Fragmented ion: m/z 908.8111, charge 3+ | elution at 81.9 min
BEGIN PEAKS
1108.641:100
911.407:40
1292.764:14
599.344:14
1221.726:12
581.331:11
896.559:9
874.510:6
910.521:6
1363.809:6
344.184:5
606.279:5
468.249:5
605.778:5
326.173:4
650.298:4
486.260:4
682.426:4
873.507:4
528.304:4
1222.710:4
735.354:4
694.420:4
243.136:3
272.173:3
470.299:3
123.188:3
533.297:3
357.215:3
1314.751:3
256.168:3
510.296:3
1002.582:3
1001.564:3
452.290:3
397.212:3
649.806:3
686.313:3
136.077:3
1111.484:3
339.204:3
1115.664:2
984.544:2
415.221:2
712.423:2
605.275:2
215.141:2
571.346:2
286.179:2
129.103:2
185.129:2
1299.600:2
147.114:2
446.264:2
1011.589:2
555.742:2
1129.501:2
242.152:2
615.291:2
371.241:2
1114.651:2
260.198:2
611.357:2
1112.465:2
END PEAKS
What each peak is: 147.114 = y1 +K, 260.198 = y2 +I, 446.264 = y4 +GE, 533.297 = y5 +S, 873.507 = y9, 1001.564 = y10 +Q, 1114.651 = y11 +I, 686.313 = b7, 129.103 = y1-H2O, 984.544 = y10-NH3
First choice: SPNSSVNPDETVALGAAIQGGILSGEIK
P(correct): 90%
Modifications: none
Molecular formula: C116H194N32O43
Cleavages seen: 8 of 27
Precursor neutral mass: 2723.411 Da
Stretches of unproven order: S1-N7, P8-A17, G20-L23, G25-E26

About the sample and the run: The sample material stems from Saccharomyces cerevisiae. Sample conditions: material: mitochondria; genotype: fmp40 deletion; method: Orbitrap Exploris 480, DDA positive mode. Peptides were produced with trypsin as the protease. The fragments were produced by HCD.